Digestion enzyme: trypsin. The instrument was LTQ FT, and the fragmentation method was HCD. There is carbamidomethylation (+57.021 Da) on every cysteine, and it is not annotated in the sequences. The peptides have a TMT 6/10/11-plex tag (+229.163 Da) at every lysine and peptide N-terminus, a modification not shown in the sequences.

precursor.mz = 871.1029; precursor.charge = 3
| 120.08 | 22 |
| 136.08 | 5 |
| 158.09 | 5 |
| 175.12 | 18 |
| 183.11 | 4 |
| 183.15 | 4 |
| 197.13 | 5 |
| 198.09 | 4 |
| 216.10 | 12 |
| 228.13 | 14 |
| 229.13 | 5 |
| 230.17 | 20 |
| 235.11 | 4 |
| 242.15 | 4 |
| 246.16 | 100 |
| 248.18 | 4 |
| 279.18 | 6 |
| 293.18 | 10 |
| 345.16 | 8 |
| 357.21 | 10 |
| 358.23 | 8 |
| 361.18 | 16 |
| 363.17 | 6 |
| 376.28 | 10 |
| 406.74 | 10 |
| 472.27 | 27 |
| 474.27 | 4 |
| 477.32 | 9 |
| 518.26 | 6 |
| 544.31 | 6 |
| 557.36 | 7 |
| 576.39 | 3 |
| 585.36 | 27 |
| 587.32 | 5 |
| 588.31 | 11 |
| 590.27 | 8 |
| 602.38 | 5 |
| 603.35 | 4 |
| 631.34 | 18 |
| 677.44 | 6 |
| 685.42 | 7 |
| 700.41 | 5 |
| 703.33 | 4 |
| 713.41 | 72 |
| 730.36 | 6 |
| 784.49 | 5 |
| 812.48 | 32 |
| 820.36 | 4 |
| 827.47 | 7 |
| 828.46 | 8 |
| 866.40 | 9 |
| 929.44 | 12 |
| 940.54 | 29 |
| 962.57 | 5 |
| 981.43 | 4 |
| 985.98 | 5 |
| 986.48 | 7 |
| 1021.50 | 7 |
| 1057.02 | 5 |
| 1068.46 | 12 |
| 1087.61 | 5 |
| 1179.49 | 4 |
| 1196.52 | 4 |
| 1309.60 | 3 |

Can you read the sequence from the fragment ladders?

Precursor m/z 871.1029 at 3+ works out to 2610.287 Da neutral mass.

For the y series, read from the C-terminus and start from water plus a proton (19.018):
y1 175.12: +156.10 = R
y2 246.16: +71.04 = A
y3 361.18: +115.02 = a mass that would fit D
y4 474.27: +113.09 = L/I
y5 588.31: +114.04 = N
y6 703.33: +115.02 = D
y7 866.40: +163.07 = Y
y8 981.43: +115.03 = D
y9 1068.46: +87.03 = S
y10 1196.52: +128.06 = Q
y11 1309.60: +113.08 = L/I
End of the y ladder to MH+: 1301.69 = a gap (residues unknown)

b series (read from the N-terminus; start 1.007, a proton):
b1 358.23: +357.22 = Q with the terminal +229.16
b2 472.27: +114.04 = N
b3 585.36: +113.09 = L/I
b4 713.41: +128.05 = Q
b5 812.48: +99.07 = V
b6 940.54: +128.06 = Q
b7 1087.61: +147.07 = F

Across the two ladders, b 1087.61 to the complement of y 1309.60: 215.09 = a gap that could be N + T, or Q + S

From these steps alone: QNLQVQF[gap 215.09]LQSDYDNL[gap 115.02]AR. L = Leu or Ile.

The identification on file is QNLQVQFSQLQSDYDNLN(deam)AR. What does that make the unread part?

215.09 = SQ (calculated 215.091)
115.02 = N(deam) (calculated 115.027)
The whole peptide comes to 2610.288 Da, against 2610.287 measured.

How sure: 99%
Peak annotations: {"120.08": "immonium F", "136.08": "immonium Y", "158.09": "y1-NH3", "175.12": "y1", "198.09": "int. SQ-H2O", "216.10": "int. SQ", "228.13": "int. NL", "229.13": "y2-NH3", "230.17": "intact tag", "235.11": "int. FS", "242.15": "int. LQ", "246.16": "y2", "345.16": "int. QFS-H2O", "358.23": "b1", "361.18": "y3", "363.17": "int. QFS", "472.27": "b2", "474.27": "y4", "557.36": "a3", "585.36": "b3", "588.31": "y5", "685.42": "a4", "703.33": "y6", "713.41": "b4", "784.49": "a5", "812.48": "b5", "866.40": "y7", "940.54": "b6", "981.43": "y8", "1068.46": "y9", "1087.61": "b7", "1179.49": "y10-NH3", "1196.52": "y10", "1309.60": "y11"}